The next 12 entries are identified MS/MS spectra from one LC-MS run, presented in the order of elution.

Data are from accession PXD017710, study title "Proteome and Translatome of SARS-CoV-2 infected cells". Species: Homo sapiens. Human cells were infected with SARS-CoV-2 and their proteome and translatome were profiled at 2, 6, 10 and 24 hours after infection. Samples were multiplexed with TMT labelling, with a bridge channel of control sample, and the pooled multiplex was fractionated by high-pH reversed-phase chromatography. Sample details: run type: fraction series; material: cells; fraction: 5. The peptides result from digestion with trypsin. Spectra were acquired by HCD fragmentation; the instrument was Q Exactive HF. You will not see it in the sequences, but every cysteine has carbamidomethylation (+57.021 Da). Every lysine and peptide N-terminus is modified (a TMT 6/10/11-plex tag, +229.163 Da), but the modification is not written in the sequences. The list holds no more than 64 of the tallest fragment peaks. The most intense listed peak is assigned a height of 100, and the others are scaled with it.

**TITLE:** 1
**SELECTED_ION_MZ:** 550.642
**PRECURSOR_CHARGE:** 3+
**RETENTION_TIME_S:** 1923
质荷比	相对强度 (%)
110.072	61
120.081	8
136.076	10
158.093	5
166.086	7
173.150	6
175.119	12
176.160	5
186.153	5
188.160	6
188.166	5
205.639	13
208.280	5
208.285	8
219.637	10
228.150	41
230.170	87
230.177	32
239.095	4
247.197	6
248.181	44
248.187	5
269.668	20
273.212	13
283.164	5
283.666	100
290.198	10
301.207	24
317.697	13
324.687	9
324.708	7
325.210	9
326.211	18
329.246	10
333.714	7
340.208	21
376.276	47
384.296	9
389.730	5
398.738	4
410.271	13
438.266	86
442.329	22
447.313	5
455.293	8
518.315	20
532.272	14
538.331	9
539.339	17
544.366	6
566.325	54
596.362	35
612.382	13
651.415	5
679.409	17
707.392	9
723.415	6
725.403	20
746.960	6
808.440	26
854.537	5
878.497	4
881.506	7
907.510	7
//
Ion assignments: 376.276 is y1 +K, 539.339 is y2 +Y, 596.362 is y3 +G, 725.403 is y4 +E, 301.207 is b1 +A, 438.266 is b2 +H, 219.637 is b2^2, 566.325 is b3 +Q, 283.666 is b3^2, 679.409 is b4 +L, 340.208 is b4^2, 707.392 is y4-H2O, 808.440 is y5-CH4SO, 907.510 is b6-H2O, 273.212 is a1, 410.271 is a2, 538.331 is a3, 651.415 is a4, 110.072 is imm. H, 136.076 is imm. Y, 230.170 is whole tag
ID: AHQLVM[+15.9949]EGYK (prob. 0.99)
Modified residues: oxidation on M6
Protein: Serine/threonine-protein phosphatase 4 catalytic subunit (PPP4C, P60510)
Species: Homo sapiens
Precursor neutral mass: 1648.904 Da
Residues whose order the peaks leave open: V5-M6

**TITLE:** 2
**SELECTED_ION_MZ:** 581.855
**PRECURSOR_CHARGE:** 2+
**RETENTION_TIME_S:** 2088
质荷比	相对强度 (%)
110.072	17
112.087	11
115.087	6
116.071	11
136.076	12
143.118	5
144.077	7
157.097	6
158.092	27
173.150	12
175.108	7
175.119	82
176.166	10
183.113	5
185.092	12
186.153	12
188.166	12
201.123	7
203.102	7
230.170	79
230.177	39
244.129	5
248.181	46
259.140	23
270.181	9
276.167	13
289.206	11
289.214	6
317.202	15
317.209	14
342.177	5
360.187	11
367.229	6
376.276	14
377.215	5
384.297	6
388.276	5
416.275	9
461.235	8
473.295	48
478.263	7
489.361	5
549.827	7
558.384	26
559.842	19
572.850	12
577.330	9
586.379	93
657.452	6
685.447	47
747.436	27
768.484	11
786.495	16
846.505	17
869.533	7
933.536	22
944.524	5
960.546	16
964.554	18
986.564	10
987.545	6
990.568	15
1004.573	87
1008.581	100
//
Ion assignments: 175.119 is y1 +R, 276.167 is y2 +T, 377.215 is y3 +T, 478.263 is y4 +T, 577.330 is y5 +V, 747.436 is y7 +GI, 846.505 is y8 +V, 317.202 is b1 +S, 416.275 is b2 +V, 473.295 is b3 +G, 586.379 is b4 +I, 685.447 is b5 +V, 786.495 is b6 +T, 158.092 is y1-NH3, 259.140 is y2-NH3, 360.187 is y3-NH3, 461.235 is y4-NH3, 768.484 is b6-H2O, 869.533 is b7-H2O, 289.206 is a1, 388.276 is a2, 558.384 is a4, 657.452 is a5, 572.850 is parent-H2O^2, 157.097 is int. VG, 175.108 is int. TT-CO, 183.113 is int. VT-H2O, 185.092 is int. TT-H2O, 201.123 is int. VT, 203.102 is int. TT, 270.181 is int. VGI, 112.087 is imm. R-NH3, 230.170 is whole tag
ID: SVGIVTTTR (prob. 0.99)
Modified residues: only the fixed ones
Protein: Alkaline phosphatase, tissue-nonspecific isozyme (ALPL, P05186)
Species: Homo sapiens
Precursor neutral mass: 1161.695 Da
Residues whose order the peaks leave open: none

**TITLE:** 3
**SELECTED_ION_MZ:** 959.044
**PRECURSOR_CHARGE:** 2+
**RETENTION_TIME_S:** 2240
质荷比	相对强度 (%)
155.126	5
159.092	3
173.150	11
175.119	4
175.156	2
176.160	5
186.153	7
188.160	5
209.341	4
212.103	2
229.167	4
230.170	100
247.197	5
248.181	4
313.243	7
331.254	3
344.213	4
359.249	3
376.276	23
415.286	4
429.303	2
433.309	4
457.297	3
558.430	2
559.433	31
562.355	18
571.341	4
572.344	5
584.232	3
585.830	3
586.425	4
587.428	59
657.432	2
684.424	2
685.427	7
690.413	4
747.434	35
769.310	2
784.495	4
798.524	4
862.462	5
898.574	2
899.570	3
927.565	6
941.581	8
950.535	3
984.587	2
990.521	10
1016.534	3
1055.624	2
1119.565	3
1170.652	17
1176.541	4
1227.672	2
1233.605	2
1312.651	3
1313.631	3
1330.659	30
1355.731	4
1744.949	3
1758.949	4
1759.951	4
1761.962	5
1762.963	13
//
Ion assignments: 376.276 is y1 +K, 562.355 is y2 +W, 690.413 is y3 +Q, 747.434 is y4 +G, 862.462 is y5 +D, 990.521 is y7 +GA, 1119.565 is y8 +E, 1233.605 is y9 +N, 1330.659 is y10 +P, 587.428 is b1 +K, 798.524 is b3 +PN, 927.565 is b4 +E, 984.587 is b5 +G, 1055.624 is b6 +A, 1170.652 is b7 +D, 585.830 is b7^2, 1227.672 is b8 +G, 1355.731 is b9 +Q, 359.249 is y1-NH3, 1312.651 is y10-H2O, 1313.631 is y10-NH3, 559.433 is a1, 899.570 is a4, 950.535 is parent-NH3^2, 212.103 is int. PN, 584.232 is int. PNEGAD, 159.092 is imm. W, 230.170 is whole tag
ID: KPNEGADGQWK (prob. 0.99)
Modified residues: only the fixed ones
Protein: SERPINE1 mRNA-binding protein 1 (SERBP1, Q8NC51)
Species: Homo sapiens
Precursor neutral mass: 1916.073 Da
Residues whose order the peaks leave open: none

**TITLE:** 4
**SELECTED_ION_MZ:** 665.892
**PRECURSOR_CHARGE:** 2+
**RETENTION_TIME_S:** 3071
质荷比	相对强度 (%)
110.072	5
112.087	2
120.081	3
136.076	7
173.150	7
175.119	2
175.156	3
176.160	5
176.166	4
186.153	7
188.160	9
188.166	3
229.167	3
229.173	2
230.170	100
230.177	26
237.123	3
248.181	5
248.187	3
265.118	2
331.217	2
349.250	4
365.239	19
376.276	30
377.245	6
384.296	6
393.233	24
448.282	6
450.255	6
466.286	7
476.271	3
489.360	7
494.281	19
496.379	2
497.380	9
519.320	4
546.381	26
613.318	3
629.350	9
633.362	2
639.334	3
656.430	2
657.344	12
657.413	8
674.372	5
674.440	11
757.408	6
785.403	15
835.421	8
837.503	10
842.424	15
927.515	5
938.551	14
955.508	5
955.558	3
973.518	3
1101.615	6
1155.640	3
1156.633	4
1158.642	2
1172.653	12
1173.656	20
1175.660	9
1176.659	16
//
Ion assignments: 376.276 is y1 +K, 489.360 is y2 +L, 546.381 is y3 +G, 674.440 is y4 +Q, 837.503 is y5 +Y, 938.551 is y6 +T, 393.233 is b1 +Y, 494.281 is b2 +T, 657.344 is b3 +Y, 785.403 is b4 +Q, 842.424 is b5 +G, 955.508 is b6 +L, 656.430 is y4-H2O, 657.413 is y4-NH3, 476.271 is b2-H2O, 639.334 is b3-H2O, 365.239 is a1, 466.286 is a2, 629.350 is a3, 757.408 is a4, 927.515 is a6, 237.123 is int. TY-CO, 265.118 is int. TY, 136.076 is imm. Y, 230.170 is whole tag
ID: YTYQGLK (prob. 0.99)
Modified residues: only the fixed ones
Protein: Signal transducer and activator of transcription 2 (STAT2, P52630)
Species: Homo sapiens
Precursor neutral mass: 1329.769 Da
Residues whose order the peaks leave open: none

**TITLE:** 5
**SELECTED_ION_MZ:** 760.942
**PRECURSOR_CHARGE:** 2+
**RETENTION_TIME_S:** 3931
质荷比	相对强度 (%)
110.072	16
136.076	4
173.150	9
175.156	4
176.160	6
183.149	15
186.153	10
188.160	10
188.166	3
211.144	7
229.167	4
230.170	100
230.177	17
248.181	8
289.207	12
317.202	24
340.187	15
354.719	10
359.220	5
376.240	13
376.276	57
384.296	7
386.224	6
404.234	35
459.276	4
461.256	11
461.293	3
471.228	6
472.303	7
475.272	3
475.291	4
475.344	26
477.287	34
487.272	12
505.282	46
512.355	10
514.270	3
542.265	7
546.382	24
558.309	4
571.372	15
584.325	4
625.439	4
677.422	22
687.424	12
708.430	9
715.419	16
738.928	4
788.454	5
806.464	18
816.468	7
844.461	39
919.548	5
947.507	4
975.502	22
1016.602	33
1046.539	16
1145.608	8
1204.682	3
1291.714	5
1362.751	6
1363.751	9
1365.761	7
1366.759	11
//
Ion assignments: 376.276 is y1 +K, 475.344 is y2 +V, 546.382 is y3 +A, 677.422 is y4 +M, 806.464 is y5 +E, 919.548 is y6 +I, 1016.602 is y7 +P, 1204.682 is y9 +ST, 317.202 is b1 +S, 404.234 is b2 +S, 505.282 is b3 +T, 715.419 is b5 +PI, 844.461 is b6 +E, 975.502 is b7 +M, 1046.539 is b8 +A, 1145.608 is b9 +V, 788.454 is y5-H2O, 386.224 is b2-H2O, 487.272 is b3-H2O, 584.325 is b4-H2O, 289.207 is a1, 376.240 is a2, 477.287 is a3, 687.424 is a5, 816.468 is a6, 947.507 is a7, 183.149 is int. PI-CO, 211.144 is int. PI, 340.187 is int. PIE, 471.228 is int. PIEM, 542.265 is int. PIEMA, 230.170 is whole tag
ID: SSTPIEMAVK (prob. 0.99)
Modified residues: only the fixed ones
Protein: CTP synthase 2 (CTPS2, Q9NRF8)
Species: Homo sapiens
Precursor neutral mass: 1519.869 Da
Residues whose order the peaks leave open: none

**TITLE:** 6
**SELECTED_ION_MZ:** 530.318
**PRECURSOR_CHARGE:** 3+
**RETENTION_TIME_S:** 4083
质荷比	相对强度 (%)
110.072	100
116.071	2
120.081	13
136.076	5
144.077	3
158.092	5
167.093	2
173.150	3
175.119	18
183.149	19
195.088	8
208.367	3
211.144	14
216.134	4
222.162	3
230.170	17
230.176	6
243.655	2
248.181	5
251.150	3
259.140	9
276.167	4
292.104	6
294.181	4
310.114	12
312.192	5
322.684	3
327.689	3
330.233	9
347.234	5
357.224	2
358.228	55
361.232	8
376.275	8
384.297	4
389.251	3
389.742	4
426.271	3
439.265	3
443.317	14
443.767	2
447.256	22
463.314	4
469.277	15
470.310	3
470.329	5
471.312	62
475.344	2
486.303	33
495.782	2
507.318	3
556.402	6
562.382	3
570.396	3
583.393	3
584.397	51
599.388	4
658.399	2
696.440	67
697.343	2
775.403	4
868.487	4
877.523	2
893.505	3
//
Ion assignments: 175.119 is y1 +R, 276.167 is y2 +T, 389.251 is y3 +L, 486.303 is y4 +P, 243.655 is y4^2, 599.388 is y5 +L, 696.440 is y6 +P, 868.487 is y8 +GD, 358.228 is b1 +Q, 471.312 is b2 +I, 584.397 is b3 +L, 361.232 is b4^2 +H, 389.742 is b5^2 +G, 893.505 is b6 +D, 447.256 is b6^2, 495.782 is b7^2 +P, 158.092 is y1-NH3, 259.140 is y2-NH3, 469.277 is y4-NH3, 330.233 is a1, 443.317 is a2, 556.402 is a3, 167.093 is int. HG-CO, 183.149 is int. PL-CO, 195.088 is int. HG, 211.144 is int. PL, 251.150 is int. LH, 294.181 is int. PLT-H2O, 310.114 is int. HGD, 312.192 is int. PLT, 110.072 is imm. H, 230.170 is whole tag
ID: QILHGDPLPLTR (prob. 0.99)
Modified residues: only the fixed ones
Protein: WD repeat and HMG-box DNA-binding protein 1 (WDHD1, O75717)
Species: Homo sapiens
Precursor neutral mass: 1587.932 Da
Residues whose order the peaks leave open: none

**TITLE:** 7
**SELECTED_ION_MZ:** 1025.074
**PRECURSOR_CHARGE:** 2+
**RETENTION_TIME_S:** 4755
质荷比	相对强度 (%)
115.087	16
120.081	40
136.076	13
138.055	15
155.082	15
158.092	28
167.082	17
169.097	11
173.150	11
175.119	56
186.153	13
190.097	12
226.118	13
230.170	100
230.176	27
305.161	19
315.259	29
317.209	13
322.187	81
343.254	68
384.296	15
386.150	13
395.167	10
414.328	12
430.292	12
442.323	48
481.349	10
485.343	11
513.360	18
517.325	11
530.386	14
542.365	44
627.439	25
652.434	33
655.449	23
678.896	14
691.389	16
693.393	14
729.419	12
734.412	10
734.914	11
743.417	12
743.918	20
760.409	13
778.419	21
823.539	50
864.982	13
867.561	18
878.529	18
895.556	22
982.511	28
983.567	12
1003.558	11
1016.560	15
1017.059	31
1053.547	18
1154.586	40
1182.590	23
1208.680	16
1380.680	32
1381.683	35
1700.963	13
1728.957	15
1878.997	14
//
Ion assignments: 175.119 is y1 +R, 322.187 is y2 +F, 1154.586 is y10, 1380.680 is y12 +PE, 343.254 is b1 +L, 442.323 is b2 +V, 513.360 is b3 +A, 895.556 is b6 +RPE, 743.417 is b12^2, 158.092 is y1-NH3, 305.161 is y2-NH3, 652.434 is b4-NH3, 878.529 is b6-NH3, 734.412 is b12-H2O^2, 315.259 is a1, 414.328 is a2, 867.561 is a6, 1016.560 is parent-NH3^2, 169.097 is int. PA, 120.081 is imm. F, 136.076 is imm. Y, 230.170 is whole tag, 734.914 is b12-H2O^2 iso1, 743.918 is b12^2 iso1, 1017.059 is parent-NH3^2 iso1, 1381.683 is y12 iso1
ID: LVARPEPATGYTLEFR (prob. 0.99)
Modified residues: only the fixed ones
Protein: Fascin (FSCN1, Q16658)
Species: Homo sapiens
Precursor neutral mass: 2048.133 Da
Residues whose order the peaks leave open: P5-E6, P7-T12, L13-E14

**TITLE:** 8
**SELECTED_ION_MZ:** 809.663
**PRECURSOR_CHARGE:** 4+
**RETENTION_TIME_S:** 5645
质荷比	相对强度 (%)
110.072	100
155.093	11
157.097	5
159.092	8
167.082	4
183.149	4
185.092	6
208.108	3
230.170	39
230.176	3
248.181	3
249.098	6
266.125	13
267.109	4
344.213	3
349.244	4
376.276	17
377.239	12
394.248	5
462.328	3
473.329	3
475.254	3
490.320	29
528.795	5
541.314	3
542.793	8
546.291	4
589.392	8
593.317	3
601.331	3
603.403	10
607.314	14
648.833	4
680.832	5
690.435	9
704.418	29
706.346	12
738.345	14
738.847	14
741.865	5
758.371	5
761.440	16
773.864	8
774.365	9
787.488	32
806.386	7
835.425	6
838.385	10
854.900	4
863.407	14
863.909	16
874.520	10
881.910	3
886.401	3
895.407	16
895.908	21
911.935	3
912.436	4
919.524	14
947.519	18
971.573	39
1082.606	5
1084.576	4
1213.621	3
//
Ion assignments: 376.276 is y1 +K, 603.403 is y3 +LN, 690.435 is y4 +S, 787.488 is y5 +P, 394.248 is y5^2, 874.520 is y6 +S, 971.573 is y7 +P, 377.239 is b1 +F, 490.320 is b2 +I, 589.392 is b3 +V, 704.418 is b4 +D, 761.440 is b5 +G, 947.519 is b6 +W, 1084.576 is b7 +H, 542.793 is b7^2, 1213.621 is b8 +E, 607.314 is b8^2, 680.832 is b9^2 +M[+15.9949], 738.345 is b10^2 +D, 773.864 is b11^2 +A, 838.385 is b12^2 +E, 895.407 is b13^2 +N, 1082.606 is y8-NH3, 541.314 is y8-H2O^2, 886.401 is b13-H2O^2, 349.244 is a1, 462.328 is a2, 919.524 is a6, 157.097 is int. PS-CO, 167.082 is int. PS-H2O, 185.092 is int. PS, 249.098 is int. HE-H2O, 266.125 is int. HQ, 267.109 is int. HE, 110.072 is imm. H, 159.092 is imm. W, 230.170 is whole tag, 738.847 is b10^2 iso1, 774.365 is b11^2 iso1, 895.908 is b13^2 iso1
ID: FIVDGWHEM[+15.9949]DAENPLHQPSPSLNK (prob. 0.99)
Modified residues: oxidation on M9
Protein: Hydroxyacyl-coenzyme A dehydrogenase, mitochondrial (HADH, Q16836)
Species: Homo sapiens
Precursor neutral mass: 3234.623 Da
Residues whose order the peaks leave open: P14-Q17, L22-N23

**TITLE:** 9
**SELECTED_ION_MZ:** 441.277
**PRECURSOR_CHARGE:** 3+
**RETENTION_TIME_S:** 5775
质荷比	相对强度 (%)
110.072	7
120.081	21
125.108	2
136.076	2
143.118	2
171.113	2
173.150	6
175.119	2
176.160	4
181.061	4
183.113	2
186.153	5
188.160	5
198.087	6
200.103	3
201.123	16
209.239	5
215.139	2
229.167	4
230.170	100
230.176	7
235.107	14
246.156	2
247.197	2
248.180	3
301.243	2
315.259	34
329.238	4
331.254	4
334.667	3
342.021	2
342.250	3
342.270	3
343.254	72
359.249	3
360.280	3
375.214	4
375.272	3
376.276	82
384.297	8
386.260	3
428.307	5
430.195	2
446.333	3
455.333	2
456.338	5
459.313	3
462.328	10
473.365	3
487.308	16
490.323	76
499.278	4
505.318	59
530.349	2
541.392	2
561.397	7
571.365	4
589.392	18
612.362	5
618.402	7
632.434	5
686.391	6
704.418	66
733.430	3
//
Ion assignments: 376.276 is y1 +K, 505.318 is y2 +E, 618.402 is y3 +I, 733.430 is y4 +D, 343.254 is b1 +I, 490.323 is b2 +F, 589.392 is b3 +V, 704.418 is b4 +D, 359.249 is y1-NH3, 487.308 is y2-H2O, 315.259 is a1, 462.328 is a2, 561.397 is a3, 120.081 is imm. F, 230.170 is whole tag
ID: IFVDIEK (prob. 0.99)
Modified residues: only the fixed ones
Protein: Glycogen phosphorylase, liver form (PYGL, P06737)
Species: Homo sapiens
Precursor neutral mass: 1320.809 Da
Residues whose order the peaks leave open: none

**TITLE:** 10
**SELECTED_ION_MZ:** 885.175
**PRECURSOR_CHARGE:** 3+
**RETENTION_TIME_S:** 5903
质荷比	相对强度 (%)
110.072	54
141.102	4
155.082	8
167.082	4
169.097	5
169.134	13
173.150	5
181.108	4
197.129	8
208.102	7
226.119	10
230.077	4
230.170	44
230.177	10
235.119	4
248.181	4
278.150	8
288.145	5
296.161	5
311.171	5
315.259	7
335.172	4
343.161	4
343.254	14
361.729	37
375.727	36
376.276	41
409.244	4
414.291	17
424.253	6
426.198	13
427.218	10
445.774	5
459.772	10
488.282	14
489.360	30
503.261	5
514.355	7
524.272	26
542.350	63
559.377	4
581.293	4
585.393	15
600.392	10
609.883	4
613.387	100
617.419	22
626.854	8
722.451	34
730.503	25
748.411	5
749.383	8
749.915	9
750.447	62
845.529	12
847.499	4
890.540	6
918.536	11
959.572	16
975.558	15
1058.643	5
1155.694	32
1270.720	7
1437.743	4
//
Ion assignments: 376.276 is y1 +K, 489.360 is y2 +L, 617.419 is y3 +Q, 730.503 is y4 +L, 845.529 is y5 +D, 959.572 is y6 +N, 1058.643 is y7 +V, 1155.694 is y8 +P, 343.254 is b1 +L, 414.291 is b2 +A, 542.350 is b3 +Q, 613.387 is b4 +A, 750.447 is b5 +H, 375.727 is b5^2, 847.499 is b6 +P, 424.253 is b6^2, 918.536 is b7 +A, 459.772 is b7^2, 975.558 is b8 +G, 488.282 is b8^2, 1270.720 is b11 +PPT, 749.915 is b13^2 +LD, 600.392 is y3-NH3, 626.854 is b11-H2O^2, 315.259 is a1, 514.355 is a3, 585.393 is a4, 722.451 is a5, 890.540 is a7, 141.102 is int. PA-CO, 155.082 is int. GP, 169.097 is int. PA, 169.134 is int. PV-CO, 197.129 is int. PV, 226.119 is int. PAG, 230.077 is int. ND, 235.119 is int. HP, 278.150 is int. PPT-H2O, 296.161 is int. PPT, 311.171 is int. PVN, 343.161 is int. NDL, 409.244 is int. PPTL, 426.198 is int. DPVN, 427.218 is int. PTLD, 524.272 is int. PPTLD, 110.072 is imm. H, 230.170 is whole tag
ID: LAQAHPAGPPTLDPVNDLQLK (prob. 0.99)
Modified residues: only the fixed ones
Protein: Superkiller complex protein 2 (SKIC2, Q15477)
Species: Homo sapiens
Precursor neutral mass: 2652.503 Da
Residues whose order the peaks leave open: P9-T11, L12-D13

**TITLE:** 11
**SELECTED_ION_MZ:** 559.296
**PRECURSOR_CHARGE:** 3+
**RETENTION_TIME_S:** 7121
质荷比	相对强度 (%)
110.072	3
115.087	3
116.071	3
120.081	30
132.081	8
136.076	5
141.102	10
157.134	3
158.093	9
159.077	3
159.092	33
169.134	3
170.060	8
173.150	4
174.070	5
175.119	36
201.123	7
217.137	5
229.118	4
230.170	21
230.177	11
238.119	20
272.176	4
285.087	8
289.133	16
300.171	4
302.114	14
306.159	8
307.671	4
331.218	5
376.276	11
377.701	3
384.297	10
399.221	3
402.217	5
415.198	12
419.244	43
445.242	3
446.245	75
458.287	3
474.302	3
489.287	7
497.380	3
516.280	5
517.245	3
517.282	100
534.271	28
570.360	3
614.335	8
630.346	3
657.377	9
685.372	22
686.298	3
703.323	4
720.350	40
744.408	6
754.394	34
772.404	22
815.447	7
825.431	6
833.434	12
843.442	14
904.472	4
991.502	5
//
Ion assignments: 175.119 is y1 +R, 306.159 is y2 +M, 419.244 is y3 +I, 534.271 is y4 +D, 720.350 is y5 +W, 833.434 is y6 +L, 904.472 is y7 +A, 991.502 is y8 +S, 331.218 is b1 +T, 446.245 is b2 +D, 517.282 is b3 +A, 614.335 is b4 +P, 685.372 is b5 +A, 772.404 is b6 +S, 843.442 is b7 +A, 158.093 is y1-NH3, 289.133 is y2-NH3, 402.217 is y3-NH3, 517.245 is y4-NH3, 703.323 is y5-NH3, 754.394 is b6-H2O, 825.431 is b7-H2O, 489.287 is a3, 657.377 is a5, 744.408 is a6, 815.447 is a7, 159.077 is int. AS, 201.123 is int. DI-CO, 229.118 is int. DI, 272.176 is int. LW-CO, 300.171 is int. LW, 302.114 is int. WD, 415.198 is int. LWD, 159.092 is imm. W, 230.170 is whole tag
ID: TDAPASALWDIMR (prob. 0.99)
Modified residues: only the fixed ones
Protein: tRNA (guanine(26)-N(2))-dimethyltransferase (TRMT1, Q9NXH9)
Species: Homo sapiens
Precursor neutral mass: 1674.866 Da
Residues whose order the peaks leave open: none

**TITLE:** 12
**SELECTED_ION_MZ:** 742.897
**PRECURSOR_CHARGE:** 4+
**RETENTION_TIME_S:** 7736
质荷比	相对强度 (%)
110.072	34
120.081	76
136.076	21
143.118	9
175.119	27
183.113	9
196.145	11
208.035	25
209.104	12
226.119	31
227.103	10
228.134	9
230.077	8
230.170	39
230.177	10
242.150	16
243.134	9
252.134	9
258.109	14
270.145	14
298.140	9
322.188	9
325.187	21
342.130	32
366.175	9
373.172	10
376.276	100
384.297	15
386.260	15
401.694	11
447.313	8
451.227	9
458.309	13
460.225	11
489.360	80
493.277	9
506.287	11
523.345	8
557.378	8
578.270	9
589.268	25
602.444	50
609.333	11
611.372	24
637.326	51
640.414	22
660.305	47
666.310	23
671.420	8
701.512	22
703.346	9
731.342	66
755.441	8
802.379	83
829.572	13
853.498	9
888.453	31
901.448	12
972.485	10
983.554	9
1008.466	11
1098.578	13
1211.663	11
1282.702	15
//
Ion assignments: 175.119 is y1 +R, 458.309 is y4 +AIV, 557.378 is y5 +V, 460.225 is b2 +DD, 589.268 is b3 +E, 660.305 is b4 +A, 731.342 is b5 +A, 802.379 is b6 +A, 901.448 is b7 +V, 972.485 is b8 +A, 640.414 is y6-CH4SO, 755.441 is y7-CH4SO, 983.554 is y9-CH4SO, 1098.578 is y10-CH4SO, 1211.663 is y11-CH4SO, 1282.702 is y12-CH4SO, 703.346 is a5, 242.150 is int. AAV, 322.188 is int. IHA, 110.072 is imm. H, 230.170 is whole tag
ID: DDEAAAVALSSLIHALDDLDM[+15.9949]VAIVR (prob. 0.90)
Modified residues: oxidation on M21
Protein: X-ray repair cross-complementing protein 5 (XRCC5, P13010)
Species: Homo sapiens
Precursor neutral mass: 2967.559 Da
Residues whose order the peaks leave open: D1-D2, L9-M21, A23-V25